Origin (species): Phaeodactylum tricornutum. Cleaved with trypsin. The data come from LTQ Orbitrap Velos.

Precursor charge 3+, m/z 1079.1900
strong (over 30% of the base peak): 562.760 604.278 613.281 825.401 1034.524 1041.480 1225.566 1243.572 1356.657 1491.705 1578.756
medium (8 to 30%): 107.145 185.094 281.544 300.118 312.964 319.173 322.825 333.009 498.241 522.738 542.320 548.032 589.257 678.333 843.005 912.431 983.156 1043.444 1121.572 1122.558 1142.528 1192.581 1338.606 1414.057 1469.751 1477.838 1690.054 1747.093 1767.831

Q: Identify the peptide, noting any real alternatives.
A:
1) (+304.21)-GNSDFSETTIISTSPSDASPYGEGIVSGR - 99%

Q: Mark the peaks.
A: 300.118 internal PSD, 319.173 y3, 678.333 b4, 825.401 b5, 912.431 b6, 1034.524 y10, 1041.480 b7, 1121.572 y11, 1142.528 b8, 1192.581 y12, 1225.566 b9-H2O, 1243.572 b9, 1356.657 b10, 1469.751 b11, 1491.705 y15, 1578.756 y16

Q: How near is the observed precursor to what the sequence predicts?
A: The mass error is +0.3 ppm, as the calculated m/z is 1079.1896.

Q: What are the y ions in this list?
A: y3, y10, y11, y12, y15 and y16.